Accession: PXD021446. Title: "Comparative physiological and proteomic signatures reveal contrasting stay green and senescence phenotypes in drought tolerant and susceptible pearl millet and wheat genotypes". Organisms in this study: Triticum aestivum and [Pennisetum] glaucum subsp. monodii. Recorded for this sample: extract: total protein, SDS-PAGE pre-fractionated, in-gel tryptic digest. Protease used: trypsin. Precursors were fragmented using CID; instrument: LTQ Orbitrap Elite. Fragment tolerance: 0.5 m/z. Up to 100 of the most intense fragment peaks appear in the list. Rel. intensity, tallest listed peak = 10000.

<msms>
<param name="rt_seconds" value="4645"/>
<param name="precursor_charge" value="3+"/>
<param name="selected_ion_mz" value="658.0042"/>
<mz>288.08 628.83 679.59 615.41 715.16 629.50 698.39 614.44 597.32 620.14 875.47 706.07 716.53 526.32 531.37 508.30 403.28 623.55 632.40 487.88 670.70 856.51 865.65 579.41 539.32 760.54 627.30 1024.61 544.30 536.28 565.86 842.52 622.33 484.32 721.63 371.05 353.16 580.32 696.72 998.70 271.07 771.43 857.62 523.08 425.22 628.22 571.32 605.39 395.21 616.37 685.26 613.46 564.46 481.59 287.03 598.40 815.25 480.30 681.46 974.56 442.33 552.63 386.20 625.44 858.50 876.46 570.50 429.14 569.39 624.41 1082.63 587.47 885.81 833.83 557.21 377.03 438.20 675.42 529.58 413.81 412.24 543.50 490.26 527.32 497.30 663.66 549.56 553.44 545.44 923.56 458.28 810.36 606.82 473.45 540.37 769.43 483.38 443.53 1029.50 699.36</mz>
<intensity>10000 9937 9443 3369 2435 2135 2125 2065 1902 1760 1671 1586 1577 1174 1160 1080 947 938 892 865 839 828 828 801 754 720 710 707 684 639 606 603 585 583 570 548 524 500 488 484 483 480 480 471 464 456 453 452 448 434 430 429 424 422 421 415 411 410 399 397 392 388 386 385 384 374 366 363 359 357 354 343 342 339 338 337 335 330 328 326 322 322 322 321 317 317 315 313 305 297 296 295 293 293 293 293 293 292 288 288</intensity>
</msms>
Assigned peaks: 403.28 y3, 487.88 y8++, 526.32 b5-H2O, 527.32 b5-H2O isotope, 531.37 y4, 544.30 b5, 545.44 b5 isotope, 597.32 b6-H2O, 598.40 b6-H2O isotope, 614.44 y5-H2O, 615.41 b6, 616.37 b6 isotope, 628.83 y11++, 632.40 y5, 679.59 y12++, 698.39 b7-H2O, 699.36 b7-H2O isotope, 706.07 y13-H2O++, 715.16 y13++, 716.53 b7, 760.54 y6, 856.51 y16-H2O++, 865.65 y16++, 875.47 y7, 876.46 y7 isotope, 974.56 y8
Top candidate: ELTSLATPGQVDQTQLDR
Conf.: 0.99
Alternative assignments: none close
Formula: C82H138N24O32
Calculated mass: 1970.9909 Da
Mass error: -0.1 ppm
Precursor neutral mass: 1970.991 Da
Stretches of unproven order: E1-L2, T3-L5, P8-Q10, L16-R18